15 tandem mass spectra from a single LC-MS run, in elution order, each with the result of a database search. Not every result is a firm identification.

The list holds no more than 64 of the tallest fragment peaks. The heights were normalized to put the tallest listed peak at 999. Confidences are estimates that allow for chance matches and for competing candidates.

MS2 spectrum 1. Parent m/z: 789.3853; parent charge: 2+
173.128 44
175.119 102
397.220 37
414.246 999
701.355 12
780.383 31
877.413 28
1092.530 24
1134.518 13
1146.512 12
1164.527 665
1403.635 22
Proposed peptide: SISRQESNFDPAAR - 0.90
Peak identities:
  173.128 a2
  175.119 y1
  397.220 y4-NH3
  414.246 y4
  701.355 b6
  780.383 prec-H2O²⁺
  877.413 y8
  1134.518 y10
  1146.512 b10-H2O
  1164.527 b10

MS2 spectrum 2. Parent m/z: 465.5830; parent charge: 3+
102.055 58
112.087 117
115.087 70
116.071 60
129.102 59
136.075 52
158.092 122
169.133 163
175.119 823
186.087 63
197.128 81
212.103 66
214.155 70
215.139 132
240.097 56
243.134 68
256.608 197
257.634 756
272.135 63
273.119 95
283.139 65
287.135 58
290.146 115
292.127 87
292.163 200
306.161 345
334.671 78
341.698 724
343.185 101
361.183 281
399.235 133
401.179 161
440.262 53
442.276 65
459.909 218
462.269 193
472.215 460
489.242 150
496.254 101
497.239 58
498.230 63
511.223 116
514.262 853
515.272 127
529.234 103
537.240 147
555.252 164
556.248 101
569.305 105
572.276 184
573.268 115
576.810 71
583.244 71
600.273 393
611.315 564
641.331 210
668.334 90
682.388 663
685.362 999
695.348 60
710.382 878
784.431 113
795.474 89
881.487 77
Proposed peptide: LERDPVIT[Dehydrated]QADR - 0.90
Peak identities:
  102.055 E immonium
  112.087 R-NH3 immonium
  158.092 y1-NH3
  169.133 internal PV-CO
  175.119 y1
  197.128 internal PV
  212.103 internal T[Dehydrated]Q
  215.139 a2
  243.134 b2
  257.634 b4²⁺
  272.135 y2-H2O
  273.119 y2-NH3
  283.139 internal T[Dehydrated]QA
  290.146 y2
  306.161 b5²⁺
  334.671 y6-NH3²⁺
  343.185 y6²⁺
  361.183 y3
  399.235 b3
  401.179 internal ERD
  459.909 prec-NH3³⁺
  472.215 y4-NH3
  489.242 y4
  496.254 b4-H2O
  497.239 b4-NH3
  498.230 internal ERDP
  514.262 b4
  555.252 y5-NH3
  572.276 y5
  576.810 y10²⁺
  611.315 b5
  641.331 y11²⁺
  668.334 y6-NH3
  682.388 a6
  685.362 y6
  710.382 b6
  784.431 y7
  881.487 y8

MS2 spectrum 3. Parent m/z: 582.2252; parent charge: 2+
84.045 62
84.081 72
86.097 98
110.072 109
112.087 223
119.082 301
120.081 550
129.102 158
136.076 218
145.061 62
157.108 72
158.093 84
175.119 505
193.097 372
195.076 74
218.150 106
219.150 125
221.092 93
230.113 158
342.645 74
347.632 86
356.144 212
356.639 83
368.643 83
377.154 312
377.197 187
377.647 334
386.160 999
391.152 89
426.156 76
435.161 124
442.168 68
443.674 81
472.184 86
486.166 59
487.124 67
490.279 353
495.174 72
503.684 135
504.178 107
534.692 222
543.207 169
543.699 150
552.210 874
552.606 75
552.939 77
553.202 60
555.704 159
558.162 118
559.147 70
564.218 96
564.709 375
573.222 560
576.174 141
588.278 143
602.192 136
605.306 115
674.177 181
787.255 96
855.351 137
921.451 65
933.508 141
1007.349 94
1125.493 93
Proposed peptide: RDGYLEAMR with an iron(III) ion in place of three protons (+52.911 Da) (unlocalised) - 0.90
Peak identities:
  86.097 L/I immonium
  112.087 R-NH3 immonium
  136.076 Y immonium
  157.108 y1-H2O
  158.093 y1-NH3
  175.119 y1
  377.197 y3
  486.166 b8-H2O²⁺
  495.174 b8²⁺
  504.178 y8²⁺
  559.147 y4
  573.222 prec-H2O²⁺
  588.278 b5-NH3
  605.306 b5
  787.255 b6
  1007.349 y8

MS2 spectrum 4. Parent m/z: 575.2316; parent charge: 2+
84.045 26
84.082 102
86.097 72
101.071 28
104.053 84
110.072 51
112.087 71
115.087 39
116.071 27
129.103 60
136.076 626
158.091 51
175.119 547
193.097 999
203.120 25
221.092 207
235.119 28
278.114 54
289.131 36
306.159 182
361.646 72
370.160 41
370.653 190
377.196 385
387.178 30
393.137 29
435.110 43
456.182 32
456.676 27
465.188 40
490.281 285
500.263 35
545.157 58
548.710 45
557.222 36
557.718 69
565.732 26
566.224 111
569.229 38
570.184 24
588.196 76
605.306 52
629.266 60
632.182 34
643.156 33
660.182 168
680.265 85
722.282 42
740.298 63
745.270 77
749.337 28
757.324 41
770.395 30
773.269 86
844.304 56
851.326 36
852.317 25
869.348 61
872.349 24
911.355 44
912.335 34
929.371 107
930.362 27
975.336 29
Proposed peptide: GYGDQDLAMR with an aluminium ion in place of three protons (+23.958 Da); the site is not settled - 0.90
Peak identities:
  84.045 Q-NH3 immonium
  86.097 L/I immonium
  101.071 Q immonium
  104.053 M immonium
  112.087 R-NH3 immonium
  136.076 Y immonium
  158.091 y1-NH3
  175.119 y1
  193.097 a2
  221.092 b2
  278.114 b3
  289.131 y2-NH3
  306.159 y2
  370.160 y6-H2O²⁺
  370.653 y6-NH3²⁺
  377.196 y3
  393.137 b4
  456.182 y8-H2O²⁺
  456.676 y8-NH3²⁺
  465.188 y8²⁺
  490.281 y4
  566.224 prec-H2O²⁺
  629.266 y5
  643.156 b6-NH3
  660.182 b6
  740.298 y6-NH3
  745.270 a7
  757.324 y6
  773.269 b7
  844.304 b8
  872.349 y7
  911.355 y8-H2O
  929.371 y8

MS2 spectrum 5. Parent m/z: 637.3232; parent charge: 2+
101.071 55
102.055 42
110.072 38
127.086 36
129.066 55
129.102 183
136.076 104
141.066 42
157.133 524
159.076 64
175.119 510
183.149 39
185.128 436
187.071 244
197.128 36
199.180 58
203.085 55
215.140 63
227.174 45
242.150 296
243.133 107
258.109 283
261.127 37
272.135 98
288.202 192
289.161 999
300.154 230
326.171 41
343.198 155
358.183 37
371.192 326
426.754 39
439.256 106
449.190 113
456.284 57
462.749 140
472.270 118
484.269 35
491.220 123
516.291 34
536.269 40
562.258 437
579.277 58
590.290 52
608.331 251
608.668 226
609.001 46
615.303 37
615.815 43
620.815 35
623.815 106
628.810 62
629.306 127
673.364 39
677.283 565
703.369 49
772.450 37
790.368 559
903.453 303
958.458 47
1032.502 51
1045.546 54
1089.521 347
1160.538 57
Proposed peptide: LAGELLDASN[Deamidated]NR - 0.98
Peak identities:
  101.071 internal AG-CO
  102.055 E immonium
  129.066 internal AG
  141.066 internal AS-H2O
  157.133 a2
  159.076 internal AS
  175.119 y1
  185.128 b2
  187.071 internal GE
  199.180 internal LL-CO
  215.140 internal EL-CO
  227.174 internal LL
  242.150 b3
  243.133 internal EL
  258.109 internal AGE
  272.135 y2-NH3
  289.161 y2
  300.154 internal GEL
  343.198 a4
  371.192 b4
  491.220 y4
  562.258 y5
  628.810 prec-NH3²⁺
  677.283 y6
  790.368 y7
  903.453 y8
  1032.502 y9
  1089.521 y10

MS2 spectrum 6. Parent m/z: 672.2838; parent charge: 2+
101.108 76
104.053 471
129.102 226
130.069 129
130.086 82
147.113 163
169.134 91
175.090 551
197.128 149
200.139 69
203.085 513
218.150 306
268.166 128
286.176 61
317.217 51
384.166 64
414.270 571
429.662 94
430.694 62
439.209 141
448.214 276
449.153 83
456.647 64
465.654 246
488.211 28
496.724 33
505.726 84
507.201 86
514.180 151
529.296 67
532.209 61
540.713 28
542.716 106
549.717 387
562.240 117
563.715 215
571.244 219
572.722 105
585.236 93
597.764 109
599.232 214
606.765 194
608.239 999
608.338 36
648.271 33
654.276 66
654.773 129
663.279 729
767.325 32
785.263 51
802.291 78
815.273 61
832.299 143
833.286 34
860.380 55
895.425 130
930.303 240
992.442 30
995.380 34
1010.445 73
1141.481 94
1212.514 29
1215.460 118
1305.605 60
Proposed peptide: unidentified

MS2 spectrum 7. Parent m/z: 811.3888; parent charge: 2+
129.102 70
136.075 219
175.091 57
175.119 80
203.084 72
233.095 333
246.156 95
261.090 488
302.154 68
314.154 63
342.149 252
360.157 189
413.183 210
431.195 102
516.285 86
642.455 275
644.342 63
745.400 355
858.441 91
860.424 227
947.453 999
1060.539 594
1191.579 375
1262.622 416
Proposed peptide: EMVAMLSDTQQAAAR - 0.75 / another sequence or form - 0.25
Peak identities:
  175.091 internal AM-CO
  175.119 y1
  203.084 internal AM
  233.095 a2
  246.156 y2
  261.090 b2
  302.154 internal MVA
  342.149 b3-H2O
  360.157 b3
  413.183 b4-H2O
  431.195 b4
  516.285 y5
  644.342 y6
  745.400 y7
  860.424 y8
  947.453 y9
  1060.539 y10
  1191.579 y11
  1262.622 y12

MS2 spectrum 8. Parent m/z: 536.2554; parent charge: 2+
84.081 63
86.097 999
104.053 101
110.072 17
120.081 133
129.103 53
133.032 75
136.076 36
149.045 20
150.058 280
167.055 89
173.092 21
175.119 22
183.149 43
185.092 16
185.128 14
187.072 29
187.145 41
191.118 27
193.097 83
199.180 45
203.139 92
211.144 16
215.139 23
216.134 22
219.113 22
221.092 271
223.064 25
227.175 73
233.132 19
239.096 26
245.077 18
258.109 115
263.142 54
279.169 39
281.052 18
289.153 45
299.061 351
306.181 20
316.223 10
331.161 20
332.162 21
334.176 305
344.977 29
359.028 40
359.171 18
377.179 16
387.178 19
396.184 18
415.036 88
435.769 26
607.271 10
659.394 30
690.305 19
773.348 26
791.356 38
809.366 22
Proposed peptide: SKDEFTTLM - 0.70 / another sequence or form - 0.30
Peak identities:
  84.081 K-NH3 immonium
  86.097 L/I immonium
  104.053 M immonium
  120.081 F immonium
  150.058 y1
  187.145 internal TL-CO
  215.139 internal TL
  216.134 b2
  245.077 internal DE
  263.142 y2
  331.161 b3
  396.184 b7-H2O²⁺
  607.271 b5
  690.305 b6-H2O
  791.356 b7-H2O
  809.366 b7

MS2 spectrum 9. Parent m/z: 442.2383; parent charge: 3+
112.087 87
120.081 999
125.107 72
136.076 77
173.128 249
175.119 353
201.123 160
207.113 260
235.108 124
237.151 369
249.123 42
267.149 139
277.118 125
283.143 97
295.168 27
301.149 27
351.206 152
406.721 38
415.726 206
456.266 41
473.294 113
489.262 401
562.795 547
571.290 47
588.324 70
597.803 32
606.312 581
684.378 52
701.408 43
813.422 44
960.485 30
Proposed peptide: LSFFELDAARR - 0.99
Peak identities:
  112.087 R-NH3 immonium
  120.081 F immonium
  173.128 a2
  175.119 y1
  201.123 b2
  207.113 internal SF-CO
  235.108 internal SF
  237.151 y4²⁺
  249.123 internal FE-CO
  277.118 internal FE
  351.206 y6²⁺
  406.721 y7-H2O²⁺
  415.726 y7²⁺
  456.266 y4-NH3
  473.294 y4
  489.262 y8²⁺
  562.795 y9²⁺
  571.290 y5-NH3
  588.324 y5
  597.803 y10-NH3²⁺
  606.312 y10²⁺
  684.378 y6-NH3
  701.408 y6
  813.422 y7-NH3
  960.485 y8-NH3

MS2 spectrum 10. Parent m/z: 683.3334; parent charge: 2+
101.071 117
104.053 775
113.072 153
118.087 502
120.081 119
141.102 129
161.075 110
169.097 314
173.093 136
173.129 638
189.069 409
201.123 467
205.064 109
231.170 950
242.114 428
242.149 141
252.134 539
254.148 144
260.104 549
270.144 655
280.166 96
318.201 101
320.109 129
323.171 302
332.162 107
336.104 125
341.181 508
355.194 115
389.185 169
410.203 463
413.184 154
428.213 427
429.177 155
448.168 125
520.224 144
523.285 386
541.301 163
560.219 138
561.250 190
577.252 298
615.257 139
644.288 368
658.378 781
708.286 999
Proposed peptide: GMMQLM[Oxidation]PATASLV - 0.80 / GMM[Oxidation]QLMPATASLV - 0.10 / GM[Oxidation]MQLMPATASLV - 0.05
The peaks do not settle the modification site.
Peak identities, taking the likeliest candidate:
  101.071 Q immonium
  104.053 M immonium
  118.087 y1
  161.075 a2
  189.069 b2
  231.170 y2
  252.134 internal PAT-H2O
  270.144 internal PAT
  318.201 y3
  320.109 b3
  341.181 internal PATA
  389.185 internal QLM[Oxidation]
  428.213 internal PATAS
  448.168 b4
  520.224 internal MQLM[Oxidation]
  541.301 internal PATASL
  561.250 b5
  644.288 b6-CH4SO
  658.378 y7
  708.286 b6

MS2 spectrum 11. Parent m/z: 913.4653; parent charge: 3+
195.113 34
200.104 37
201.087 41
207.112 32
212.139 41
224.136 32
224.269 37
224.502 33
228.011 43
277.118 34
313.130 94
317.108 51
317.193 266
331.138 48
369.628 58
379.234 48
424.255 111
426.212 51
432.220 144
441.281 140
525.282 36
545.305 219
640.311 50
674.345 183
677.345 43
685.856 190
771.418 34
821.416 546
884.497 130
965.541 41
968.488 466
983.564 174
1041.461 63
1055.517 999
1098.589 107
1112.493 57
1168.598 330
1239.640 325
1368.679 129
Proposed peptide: KIAQW[Oxidation]QLVDSNAEALSFFELDAAR - 0.75 / another sequence or form - 0.25
Peak identities:
  200.104 internal AQ
  201.087 internal AE
  212.139 b4-H2O²⁺
  277.118 internal FE
  317.108 internal DSN
  317.193 y3
  331.138 internal QW[Oxidation]
  424.255 b4-NH3
  432.220 y4
  441.281 b4
  545.305 y5
  674.345 y6
  677.345 b12-NH3²⁺
  685.856 b12²⁺
  771.418 b6
  821.416 y7
  884.497 b7
  968.488 y8
  983.564 b8
  1055.517 y9
  1098.589 b9
  1168.598 y10
  1239.640 y11
  1368.679 y12

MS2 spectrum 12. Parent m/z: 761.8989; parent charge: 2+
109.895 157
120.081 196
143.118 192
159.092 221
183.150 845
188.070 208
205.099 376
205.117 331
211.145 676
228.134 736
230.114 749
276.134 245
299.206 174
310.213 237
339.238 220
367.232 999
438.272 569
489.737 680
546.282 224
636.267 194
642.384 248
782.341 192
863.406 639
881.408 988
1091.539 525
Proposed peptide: TQSFGGGFVPLVGAVS - 0.90
Peak identities:
  120.081 F immonium
  205.117 y2
  228.134 internal VGA
  230.114 b2
  310.213 internal VPL
  367.232 internal PLVG
  438.272 internal PLVGA
  642.384 y7
  782.341 b8
  863.406 b9-H2O
  881.408 b9
  1091.539 b11

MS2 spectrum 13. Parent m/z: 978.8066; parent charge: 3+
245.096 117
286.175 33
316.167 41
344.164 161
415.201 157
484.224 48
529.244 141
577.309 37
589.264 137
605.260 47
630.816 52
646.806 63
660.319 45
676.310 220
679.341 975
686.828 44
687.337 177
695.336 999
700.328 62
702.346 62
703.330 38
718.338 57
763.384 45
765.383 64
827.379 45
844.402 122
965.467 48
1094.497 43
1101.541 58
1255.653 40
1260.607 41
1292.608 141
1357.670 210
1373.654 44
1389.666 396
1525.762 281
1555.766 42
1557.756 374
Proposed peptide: GMDTLALPM[Oxidation]VANFPAPPTEEASTAIW[Dioxidation]R - 0.20 / GM[Oxidation]DTLALPMVANFPAPPTEEASTAIW[Dioxidation]R - 0.20 / another sequence or form - 0.60
The peaks do not settle the modification site.
Peak identities, taking the likeliest candidate:
  245.096 internal PM[Oxidation]
  286.175 internal TLA
  316.167 internal FPA
  344.164 internal PM[Oxidation]V
  415.201 internal PM[Oxidation]VA
  529.244 internal PM[Oxidation]VAN
  577.309 y4
  589.264 b6
  646.806 y11²⁺
  676.310 internal PM[Oxidation]VANF
  686.828 y12-NH3²⁺
  695.336 y12²⁺
  702.346 b7
  765.383 y6
  844.402 y15-NH3²⁺
  965.467 y8
  1094.497 y9
  1292.608 y11
  1373.654 y25²⁺
  1389.666 y12
  1557.756 y14

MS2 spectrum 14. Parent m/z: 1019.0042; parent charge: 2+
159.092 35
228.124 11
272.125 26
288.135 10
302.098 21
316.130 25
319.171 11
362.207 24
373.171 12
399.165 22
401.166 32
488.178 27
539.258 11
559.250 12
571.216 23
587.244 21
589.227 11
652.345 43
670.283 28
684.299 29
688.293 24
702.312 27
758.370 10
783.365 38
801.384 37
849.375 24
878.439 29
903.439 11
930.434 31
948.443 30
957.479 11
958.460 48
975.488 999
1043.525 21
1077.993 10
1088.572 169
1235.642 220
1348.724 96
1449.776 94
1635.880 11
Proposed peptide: VGDEWTLFIPPELGYGSR picked at isotope +1 - 0.90
Peak identities:
  159.092 W immonium
  272.125 b3
  288.135 internal WT
  302.098 internal GDE
  316.130 internal EW
  319.171 y3
  362.207 internal TLF
  373.171 a4
  401.166 b4
  488.178 internal GDEW
  539.258 y5
  559.250 a5
  587.244 b5
  652.345 y6
  670.283 b6-H2O
  688.293 b6
  783.365 b7-H2O
  801.384 b7
  878.439 y8
  930.434 b8-H2O
  948.443 b8
  957.479 y9-H2O
  958.460 y9-NH3
  975.488 y9
  1043.525 b9-H2O
  1088.572 y10
  1235.642 y11
  1348.724 y12
  1449.776 y13

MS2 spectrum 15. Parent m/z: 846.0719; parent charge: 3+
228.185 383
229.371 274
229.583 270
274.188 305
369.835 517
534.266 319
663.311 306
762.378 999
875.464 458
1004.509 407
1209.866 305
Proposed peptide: MNKVDMVDDEELLELVEMEVR - 0.90
Peak identities:
  274.188 y2
  534.266 y4
  663.311 y5
  762.378 y6
  875.464 y7
  1004.509 y8

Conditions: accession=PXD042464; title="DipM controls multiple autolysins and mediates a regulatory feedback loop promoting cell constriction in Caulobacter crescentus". Sample: Caulobacter vibrioides. Conditions of this sample: strain: NA1000 derivative; material: cells; extract: anti-FLAG co-immunoprecipitation after formaldehyde crosslinking. The proteins were cleaved with trypsin. Spectra were acquired by HCD fragmentation; the instrument was Q Exactive Plus.